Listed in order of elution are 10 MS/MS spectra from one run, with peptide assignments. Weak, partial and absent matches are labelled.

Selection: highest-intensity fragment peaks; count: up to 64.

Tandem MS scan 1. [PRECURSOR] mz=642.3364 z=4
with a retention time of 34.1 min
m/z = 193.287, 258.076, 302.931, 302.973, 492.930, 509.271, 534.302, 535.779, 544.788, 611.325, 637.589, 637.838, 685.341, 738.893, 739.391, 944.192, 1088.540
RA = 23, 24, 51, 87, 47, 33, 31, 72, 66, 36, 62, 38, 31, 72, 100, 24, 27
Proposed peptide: EVYRHFGKAPGTPHSHTKPYVR with an M+2 precursor, probability 0.60; alternatively anything else, probability 0.40
Assignments: 534.302 (y4), 611.325 (y10++), 738.893 (y13++ +PGT), 492.930 (y13+++), 685.341 (b5), 509.271 (b8++ +FGK), 544.788 (b9++ +A), 535.779 (b9-H2O++), 637.589 (precursor-NH3++++), 637.838 (precursor-NH3++++ 13C), 739.391 (y13++ 13C)

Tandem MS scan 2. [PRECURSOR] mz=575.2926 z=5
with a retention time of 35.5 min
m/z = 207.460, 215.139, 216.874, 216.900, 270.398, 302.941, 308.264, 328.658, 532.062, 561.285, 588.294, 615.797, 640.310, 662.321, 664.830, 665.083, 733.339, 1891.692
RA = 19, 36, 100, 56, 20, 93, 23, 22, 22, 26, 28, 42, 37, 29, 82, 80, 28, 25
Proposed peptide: no confident match

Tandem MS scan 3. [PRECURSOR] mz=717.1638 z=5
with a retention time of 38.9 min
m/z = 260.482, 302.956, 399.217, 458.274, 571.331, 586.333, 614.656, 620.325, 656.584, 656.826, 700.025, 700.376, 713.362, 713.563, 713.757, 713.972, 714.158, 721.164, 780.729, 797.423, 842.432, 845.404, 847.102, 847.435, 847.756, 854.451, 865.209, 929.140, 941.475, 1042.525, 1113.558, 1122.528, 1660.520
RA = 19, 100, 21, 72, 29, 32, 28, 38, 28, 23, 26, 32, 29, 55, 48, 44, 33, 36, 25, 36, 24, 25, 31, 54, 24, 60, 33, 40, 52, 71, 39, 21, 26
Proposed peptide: SRGPPRPRPAPAVGEAEDKEN(+0.98)QQATSGPNQPSVR, probability 0.15; alternatively SRGPPRPRPAPAVGEAEDKENQQATSGPNQPSVR with an M+1 precursor, probability 0.10; alternatively SRGPPRPRPAPAVGEAEDKENQ(+0.98)QATSGPNQPSVR, probability 0.05; alternatively SRGPPRPRPAPAVGEAEDKENQQ(+0.98)ATSGPNQPSVR, probability 0.05; alternatively anything else, probability 0.65
Assignments (first sequence): 458.274 (y4), 586.333 (y5 +Q), 700.376 (y6 +N), 797.423 (y7 +P), 399.217 (y7++), 854.451 (y8 +G), 941.475 (y9 +S), 1042.525 (y10 +T), 1113.558 (y11 +A), 700.025 (b20+++), 847.435 (b24+++), 929.140 (b27+++ +TSG), 713.563 (precursor-H2O^5), 713.757 (precursor-NH3^5)

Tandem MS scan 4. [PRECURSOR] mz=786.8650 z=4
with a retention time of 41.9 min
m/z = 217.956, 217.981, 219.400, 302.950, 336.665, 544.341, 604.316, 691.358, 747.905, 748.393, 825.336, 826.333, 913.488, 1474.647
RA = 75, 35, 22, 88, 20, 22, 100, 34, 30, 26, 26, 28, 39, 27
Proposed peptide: EQNREKKPEELISC(+57.02)ADC(+57.02)GNSGHPSC(+57.02)LK with an M+1 precursor, probability 0.60; alternatively anything else, probability 0.40
Assignments: 604.316 (y5), 825.336 (y15++), 913.488 (b7), 691.358 (b11++), 747.905 (b12++ +I)

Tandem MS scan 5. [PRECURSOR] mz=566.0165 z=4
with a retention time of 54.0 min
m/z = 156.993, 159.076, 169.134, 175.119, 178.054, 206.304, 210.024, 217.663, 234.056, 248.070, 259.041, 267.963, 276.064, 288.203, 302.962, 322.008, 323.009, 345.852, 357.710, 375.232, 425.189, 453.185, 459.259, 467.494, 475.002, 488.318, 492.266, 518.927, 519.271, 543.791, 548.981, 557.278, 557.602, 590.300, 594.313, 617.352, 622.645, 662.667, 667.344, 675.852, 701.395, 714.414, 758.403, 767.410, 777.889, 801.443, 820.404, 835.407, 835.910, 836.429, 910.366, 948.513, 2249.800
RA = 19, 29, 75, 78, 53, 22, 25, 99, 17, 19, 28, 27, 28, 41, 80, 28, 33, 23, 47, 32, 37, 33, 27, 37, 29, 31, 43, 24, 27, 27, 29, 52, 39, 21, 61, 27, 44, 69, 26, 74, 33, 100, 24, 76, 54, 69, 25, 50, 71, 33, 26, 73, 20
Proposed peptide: DC(+57.02)GNSGHPSC(+57.02)LKFSPELTVR, probability 0.90
Mods: carbamidomethylation on C2 and carbamidomethylation on C10
Precursor error: +0.2 ppm
Backbone bonds with an ion: 9 of 19
Assignments: 175.119 (y1 +R), 375.232 (y3 +TV), 488.318 (y4 +L), 617.352 (y5 +E), 714.414 (y6 +P), 357.710 (y6++), 801.443 (y7 +S), 948.513 (y8 +F), 767.410 (y13++), 662.667 (y18+++), 276.064 (b2 +DC(+57.02)), 758.403 (y13-H2O++), 248.070 (a2)

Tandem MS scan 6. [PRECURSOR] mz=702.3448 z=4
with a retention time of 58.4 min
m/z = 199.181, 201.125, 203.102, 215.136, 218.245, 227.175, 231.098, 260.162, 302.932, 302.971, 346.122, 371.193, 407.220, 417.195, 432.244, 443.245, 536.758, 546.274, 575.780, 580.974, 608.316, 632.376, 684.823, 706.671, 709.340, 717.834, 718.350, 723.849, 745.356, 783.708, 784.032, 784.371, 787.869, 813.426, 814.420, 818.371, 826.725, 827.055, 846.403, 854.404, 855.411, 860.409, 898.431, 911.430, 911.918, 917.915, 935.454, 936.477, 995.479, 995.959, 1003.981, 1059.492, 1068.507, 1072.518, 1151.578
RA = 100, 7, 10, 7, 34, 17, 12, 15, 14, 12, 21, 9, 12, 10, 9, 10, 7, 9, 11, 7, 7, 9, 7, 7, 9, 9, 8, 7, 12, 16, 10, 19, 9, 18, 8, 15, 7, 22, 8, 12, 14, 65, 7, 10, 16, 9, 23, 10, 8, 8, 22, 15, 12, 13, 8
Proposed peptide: LITEDVQ(+0.98)GKNC(+57.02)LTNFHGMDLTRDK, probability 0.50; alternatively LITEDVQGKNC(+57.02)LTNFHGMDLTRDK with an M+1 precursor, probability 0.25; alternatively LITEDVQGKN(+0.98)C(+57.02)LTNFHGMDLTRDK, probability 0.20
Assignments (first sequence): 632.376 (y5), 935.454 (y8 +GMD), 1072.518 (y9 +H), 536.758 (y9++), 717.834 (y12++ +TNF), 854.404 (y14++ +C(+57.02)L), 911.430 (y15++ +N), 1003.981 (y17++ +GK), 1068.507 (y18++ +Q(+0.98)), 784.032 (y20+++ +DV), 827.055 (y21+++ +E), 898.431 (y23+++ +IT), 227.175 (b2 +LI), 709.340 (y12-NH3++), 995.479 (y17-NH3++), 1059.492 (y18-H2O++), 199.181 (a2), 346.122 (internal-TED), 784.371 (y20+++ 13C)

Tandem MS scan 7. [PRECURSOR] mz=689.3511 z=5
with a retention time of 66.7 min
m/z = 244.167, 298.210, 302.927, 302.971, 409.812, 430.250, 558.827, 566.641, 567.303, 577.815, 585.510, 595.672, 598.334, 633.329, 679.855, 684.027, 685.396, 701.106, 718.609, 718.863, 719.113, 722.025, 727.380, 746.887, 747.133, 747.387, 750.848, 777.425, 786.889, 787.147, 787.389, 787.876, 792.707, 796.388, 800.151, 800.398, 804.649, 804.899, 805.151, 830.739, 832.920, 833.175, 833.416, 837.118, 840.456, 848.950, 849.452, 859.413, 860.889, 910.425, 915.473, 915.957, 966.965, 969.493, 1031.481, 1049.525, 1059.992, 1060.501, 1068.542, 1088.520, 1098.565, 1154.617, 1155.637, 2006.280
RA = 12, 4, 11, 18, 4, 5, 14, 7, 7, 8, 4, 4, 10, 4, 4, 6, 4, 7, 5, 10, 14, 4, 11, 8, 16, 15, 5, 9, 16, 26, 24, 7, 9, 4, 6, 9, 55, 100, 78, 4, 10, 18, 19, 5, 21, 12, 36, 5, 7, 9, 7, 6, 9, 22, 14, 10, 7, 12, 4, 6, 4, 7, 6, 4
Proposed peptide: LLAC(+57.02)IASRPGQ(+0.98)C(+57.02)GRADGYVLEGKELEFYLR, probability 0.35; alternatively LLAC(+57.02)IASRPGQC(+57.02)GRADGYVLEGKELEFYLR with an M+1 precursor, probability 0.25; alternatively anything else, probability 0.40
Deamidation and a 13C precursor both add about 1 Da.
Assignments (first sequence): 598.334 (y4), 727.380 (y5 +E), 840.456 (y6 +L), 969.493 (y7 +E), 1154.617 (y9 +GK), 577.815 (y9++), 915.957 (y15++), 298.210 (b3 +LLA), 633.329 (y10-H2O++), 849.452 (y14-H2O++), 1049.525 (y18-NH3++)

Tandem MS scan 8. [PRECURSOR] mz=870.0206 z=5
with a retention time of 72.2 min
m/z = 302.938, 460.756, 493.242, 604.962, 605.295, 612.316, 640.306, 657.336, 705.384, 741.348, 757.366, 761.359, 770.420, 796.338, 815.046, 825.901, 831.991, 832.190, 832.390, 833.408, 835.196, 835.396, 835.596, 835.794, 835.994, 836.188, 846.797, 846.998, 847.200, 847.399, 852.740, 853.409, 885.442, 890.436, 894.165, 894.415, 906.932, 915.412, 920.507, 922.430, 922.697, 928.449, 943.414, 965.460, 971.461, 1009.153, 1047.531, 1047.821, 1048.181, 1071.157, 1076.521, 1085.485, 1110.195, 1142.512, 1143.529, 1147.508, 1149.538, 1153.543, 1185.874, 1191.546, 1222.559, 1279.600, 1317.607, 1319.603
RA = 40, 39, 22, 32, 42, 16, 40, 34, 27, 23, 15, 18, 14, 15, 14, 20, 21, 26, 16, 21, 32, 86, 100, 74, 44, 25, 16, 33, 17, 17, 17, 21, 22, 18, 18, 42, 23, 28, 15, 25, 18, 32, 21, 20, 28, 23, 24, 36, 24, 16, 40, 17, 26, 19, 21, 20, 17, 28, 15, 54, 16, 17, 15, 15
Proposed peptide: LLSTDAEAVSTRWEIIAEDETKEAEN(+0.98)QGLDISSPGMSGHR with an M+2 precursor, probability 0.30; alternatively LLSTDAEAVSTRWEIIAEDETKEAENQGLDISSPGMSGHR with an M+3 precursor, probability 0.25; alternatively LLSTDAEAVSTRWEIIAEDETKEAENQ(+0.98)GLDISSPGMSGHR with an M+2 precursor, probability 0.05; alternatively anything else, probability 0.40
Deamidation and a 13C precursor both add about 1 Da.
Assignments (first sequence): 741.348 (y7), 915.412 (y9 +SS), 1143.529 (y11 +DI), 943.414 (y18++), 846.998 (y39^5), 847.200 (y39^5 13C), 847.399 (y39^5 13C2)

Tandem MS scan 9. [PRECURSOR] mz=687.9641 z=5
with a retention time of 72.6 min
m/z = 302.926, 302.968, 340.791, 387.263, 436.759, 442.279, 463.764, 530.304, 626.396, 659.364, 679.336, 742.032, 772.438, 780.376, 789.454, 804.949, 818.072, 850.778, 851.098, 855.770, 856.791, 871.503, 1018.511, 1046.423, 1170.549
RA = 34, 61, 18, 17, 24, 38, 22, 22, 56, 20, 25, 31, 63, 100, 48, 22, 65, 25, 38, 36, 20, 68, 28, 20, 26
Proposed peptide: TLVKNCIVLIDSTPYRQWYESHYALPLGR, probability 0.90
Mods: none
Precursor error: +0.9 ppm
Backbone bonds with an ion: 11 of 28
Assignments: 442.279 (y4), 626.396 (y6 +AL), 789.454 (y7 +Y), 463.764 (y8++ +H), 1018.511 (y16++), 679.336 (y16+++), 742.032 (y18+++ +ST), 780.376 (y19+++ +D), 818.072 (y20+++ +I), 855.770 (y21+++ +L), 659.364 (b6), 772.438 (b7 +I), 871.503 (b8 +V)

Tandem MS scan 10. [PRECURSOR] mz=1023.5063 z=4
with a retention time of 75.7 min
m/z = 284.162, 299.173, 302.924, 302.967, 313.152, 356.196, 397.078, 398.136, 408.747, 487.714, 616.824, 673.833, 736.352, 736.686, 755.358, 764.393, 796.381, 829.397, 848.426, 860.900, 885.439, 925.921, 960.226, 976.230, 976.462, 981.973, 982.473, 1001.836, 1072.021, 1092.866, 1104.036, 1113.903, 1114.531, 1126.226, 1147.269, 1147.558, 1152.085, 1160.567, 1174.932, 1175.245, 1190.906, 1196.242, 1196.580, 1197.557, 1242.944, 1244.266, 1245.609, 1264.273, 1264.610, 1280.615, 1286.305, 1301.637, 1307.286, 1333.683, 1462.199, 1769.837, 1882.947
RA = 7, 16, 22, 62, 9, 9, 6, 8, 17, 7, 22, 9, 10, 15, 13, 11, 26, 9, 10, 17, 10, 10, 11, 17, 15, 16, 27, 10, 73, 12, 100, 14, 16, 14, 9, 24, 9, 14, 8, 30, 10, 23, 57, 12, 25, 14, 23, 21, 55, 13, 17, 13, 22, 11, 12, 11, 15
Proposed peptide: AVQGFFTSNNATRDFLLPFLEEPM(+15.99)DTEADLQFRPR with an M+2 precursor, probability 0.90
Mods: oxidation on M24
Backbone bonds with an ion: 11 of 34
Assignments: 408.747 (y6++), 616.824 (y10++), 796.381 (y13++ +PM(+15.99)D), 860.900 (y14++ +E), 981.973 (y16++ +LE), 1104.036 (y18++ +PF), 736.352 (y18+++), 1160.567 (y19++ +L), 1196.242 (y30+++), 1264.273 (y32+++ +GF), 299.173 (b3 +AVQ), 356.196 (b4 +G), 755.358 (b14++), 1769.837 (b16 +FL), 885.439 (b16++), 1882.947 (b17 +L), 1072.021 (y18-CH4SO++), 736.686 (y18+++ 13C), 982.473 (y16++ 13C), 1196.580 (y30+++ 13C), 1264.610 (y32+++ 13C)

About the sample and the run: Sample: Homo sapiens. Affinity purification–mass spectrometry to identify interaction partners of the histone acetyltransferase KAT6A. FLAG-HA-tagged wild-type KAT6A, a winged helix WH1 KQ-AA DNA-binding mutant and a FLAG-HA-GFP control were stably expressed in HEK293 cells and immunoprecipitated, in biological triplicates. Conditions of this sample: strain: HEK293; material: cells; extract: FLAG immunoprecipitation. Protease for the digest: trypsin. For these measurements the instrument was Q Exactive HF and fragmentation was done by HCD.